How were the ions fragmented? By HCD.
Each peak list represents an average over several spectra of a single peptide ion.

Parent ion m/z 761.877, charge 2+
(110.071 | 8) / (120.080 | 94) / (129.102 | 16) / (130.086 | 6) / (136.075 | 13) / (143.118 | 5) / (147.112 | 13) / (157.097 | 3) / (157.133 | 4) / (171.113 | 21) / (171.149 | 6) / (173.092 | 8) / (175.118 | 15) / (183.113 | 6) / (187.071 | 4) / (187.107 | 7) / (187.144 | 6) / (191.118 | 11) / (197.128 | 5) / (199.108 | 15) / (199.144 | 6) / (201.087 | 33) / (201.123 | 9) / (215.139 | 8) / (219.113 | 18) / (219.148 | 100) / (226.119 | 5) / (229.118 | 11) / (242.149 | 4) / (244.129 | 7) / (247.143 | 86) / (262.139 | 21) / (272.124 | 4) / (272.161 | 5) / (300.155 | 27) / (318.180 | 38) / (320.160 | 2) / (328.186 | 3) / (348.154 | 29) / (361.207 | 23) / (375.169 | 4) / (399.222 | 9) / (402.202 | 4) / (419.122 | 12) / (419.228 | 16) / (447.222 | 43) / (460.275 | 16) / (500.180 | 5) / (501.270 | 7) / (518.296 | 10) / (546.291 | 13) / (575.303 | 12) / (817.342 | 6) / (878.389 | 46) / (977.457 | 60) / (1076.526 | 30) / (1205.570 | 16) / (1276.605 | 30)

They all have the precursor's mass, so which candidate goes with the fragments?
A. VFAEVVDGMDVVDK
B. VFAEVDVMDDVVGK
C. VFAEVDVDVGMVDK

A: VFAEVVDGMDVVDK.

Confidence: near certain
Fragment matches: imm. F = 120.080, y1-H2O = 129.102, y1-NH3 = 130.086, y1 = 147.112, int VV-CO = 171.149, int AE-CO = 173.092, int FA-CO = 191.118, int VV = 199.144, int AE = 201.087, int EV-CO = 201.123, int FA = 219.113, a2 = 219.148, int EV = 229.118, y2-H2O = 244.129, b2 = 247.143, y2 = 262.139, int VDG = 272.124, int AEV = 300.155, b3 = 318.180, int EVV = 328.186, int FAE = 348.154, y3 = 361.207, int AEVV = 399.222, int DGMD = 419.122, a4 = 419.228, b4 = 447.222, y4 = 460.275, a5 = 518.296, b5 = 546.291, y5 = 575.303, y8 = 878.389, y9 = 977.457, y10 = 1076.526, y11 = 1205.570, y12 = 1276.605